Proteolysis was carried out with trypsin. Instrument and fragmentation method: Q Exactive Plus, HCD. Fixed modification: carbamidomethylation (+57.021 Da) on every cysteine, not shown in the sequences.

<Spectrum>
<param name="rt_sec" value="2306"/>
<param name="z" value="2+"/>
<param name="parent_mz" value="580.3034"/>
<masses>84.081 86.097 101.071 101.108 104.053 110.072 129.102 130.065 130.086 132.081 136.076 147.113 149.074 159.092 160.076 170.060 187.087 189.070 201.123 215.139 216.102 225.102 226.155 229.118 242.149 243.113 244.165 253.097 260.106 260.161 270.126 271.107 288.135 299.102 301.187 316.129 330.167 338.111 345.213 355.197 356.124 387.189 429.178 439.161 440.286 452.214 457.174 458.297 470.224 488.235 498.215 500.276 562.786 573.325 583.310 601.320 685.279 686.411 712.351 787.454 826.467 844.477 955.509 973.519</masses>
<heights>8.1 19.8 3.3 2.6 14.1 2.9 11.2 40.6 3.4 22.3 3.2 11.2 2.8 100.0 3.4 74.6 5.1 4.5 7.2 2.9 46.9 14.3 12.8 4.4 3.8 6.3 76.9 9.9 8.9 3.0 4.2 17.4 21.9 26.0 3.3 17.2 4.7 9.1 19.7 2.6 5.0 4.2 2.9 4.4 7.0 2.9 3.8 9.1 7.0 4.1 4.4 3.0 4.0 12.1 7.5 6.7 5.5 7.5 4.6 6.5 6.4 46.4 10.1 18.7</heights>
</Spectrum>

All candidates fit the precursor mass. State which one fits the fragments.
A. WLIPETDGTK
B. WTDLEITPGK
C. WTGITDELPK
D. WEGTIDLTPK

Choose D, WEGTIDLTPK. Matching b and y ions: 2 for A, 4 for B, 5 for C and 10 for D.

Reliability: 99%
Peak annotations: imm. K-NH3 84.08; imm. L/I 86.10; imm. K 101.11; y1-H2O+ 129.10; y1-NH3+ 130.09; y1+ 147.11; imm. W 159.09; internal-ID-CO 201.12; internal-TI 215.14; y2-H2O+ 226.16; internal-ID 229.12; y2+ 244.17; a2+ 288.14; b2+ 316.13; internal-TID 330.17; y3+ 345.21; internal-GTID 387.19; y4-H2O+ 440.29; y4+ 458.30; y5+ 573.33; y6+ 686.41; y7+ 787.45; y8-H2O+ 826.47; y8+ 844.48; y9-H2O+ 955.51; y9+ 973.52